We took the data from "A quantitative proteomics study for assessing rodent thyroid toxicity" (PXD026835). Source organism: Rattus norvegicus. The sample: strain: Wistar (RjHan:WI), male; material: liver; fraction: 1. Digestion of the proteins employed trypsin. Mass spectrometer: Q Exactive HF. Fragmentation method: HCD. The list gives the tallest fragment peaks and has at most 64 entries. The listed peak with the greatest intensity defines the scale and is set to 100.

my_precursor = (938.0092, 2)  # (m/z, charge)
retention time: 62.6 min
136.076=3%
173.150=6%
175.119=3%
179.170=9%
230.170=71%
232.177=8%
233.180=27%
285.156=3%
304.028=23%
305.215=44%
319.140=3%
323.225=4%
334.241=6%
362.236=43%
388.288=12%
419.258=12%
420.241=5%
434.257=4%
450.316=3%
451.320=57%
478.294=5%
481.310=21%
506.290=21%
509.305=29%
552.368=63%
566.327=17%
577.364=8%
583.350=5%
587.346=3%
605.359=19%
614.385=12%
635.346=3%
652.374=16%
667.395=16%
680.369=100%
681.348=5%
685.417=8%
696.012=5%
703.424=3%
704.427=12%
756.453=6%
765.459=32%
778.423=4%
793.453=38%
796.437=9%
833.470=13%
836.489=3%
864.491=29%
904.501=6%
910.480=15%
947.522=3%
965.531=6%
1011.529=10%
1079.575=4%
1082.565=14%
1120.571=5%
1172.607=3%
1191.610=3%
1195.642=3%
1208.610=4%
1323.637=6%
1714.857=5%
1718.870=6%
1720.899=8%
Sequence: [+304.2071]-GFGNIATNEDTK[+304.2071]
Confidence in the match: confident, 99%
Formula: C69[13C]14H133N17[15N]4O27; Error: +0.4 ppm; Intensity explained: 62%; Bond coverage: 11 of 11; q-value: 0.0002; Protein's organism: Rattus norvegicus; Order not fixed by the main ion series: none
Assigned peaks:
680.369  b4
552.368  y2
451.320  y1
305.215  cleaved tag
362.236  b1
793.453  b5
765.459  a5
509.305  b2
864.491  b6
481.310  a2
566.327  b3
652.374  a4
667.395  y3
910.480  y5
1082.565  y7
1011.529  y6
796.437  y4
334.241  a1
965.531  b7
1079.575  b8
778.423  y4-H2O
319.140  int FGN
285.156  int GNI
947.522  b7-H2O
836.489  a6
1195.642  y8